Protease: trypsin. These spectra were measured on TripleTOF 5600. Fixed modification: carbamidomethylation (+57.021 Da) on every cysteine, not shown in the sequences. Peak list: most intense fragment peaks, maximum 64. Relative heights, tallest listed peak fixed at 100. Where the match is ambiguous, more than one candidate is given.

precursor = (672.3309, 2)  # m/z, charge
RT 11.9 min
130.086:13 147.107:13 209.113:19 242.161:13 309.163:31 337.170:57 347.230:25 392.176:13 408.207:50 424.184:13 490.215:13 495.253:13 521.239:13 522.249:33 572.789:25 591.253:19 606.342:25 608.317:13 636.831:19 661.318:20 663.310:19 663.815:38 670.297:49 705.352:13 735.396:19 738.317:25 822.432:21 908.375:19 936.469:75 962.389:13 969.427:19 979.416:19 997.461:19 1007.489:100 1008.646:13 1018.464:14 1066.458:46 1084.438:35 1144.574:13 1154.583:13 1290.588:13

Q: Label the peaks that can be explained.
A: y(3) +SLK (347.230); y(6) +TSA (606.342); y(7) +E (735.396); y(8) +S (822.432); y(9) +N (936.469); y(10) +A (1007.489); y(11) +H (1144.574); y(11)^2 (572.789); y(12)^2 +A (608.317); y(13)^2 +G (636.831); b(4) (337.170); b(5) +A (408.207); b(6) +N (522.249); b(8) +SE (738.317); b(11) +TSA (997.461); y(1)-NH3 (130.086); y(10)-H2O^2 (495.253); b(7)-H2O (591.253); b(10)-H2O (908.375); b(11)-H2O (979.416); b(11)-H2O^2 (490.215); b(12)-H2O (1066.458); prec-NH3^2 (663.815)

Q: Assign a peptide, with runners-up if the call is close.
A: AGAHANSETSASLK - almost certain, 99%

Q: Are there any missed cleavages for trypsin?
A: The peptide contains none.

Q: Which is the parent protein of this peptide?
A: Solute carrier family 23 member 1 (Slc23a1, Q9Z2J0), residues 536 to 549.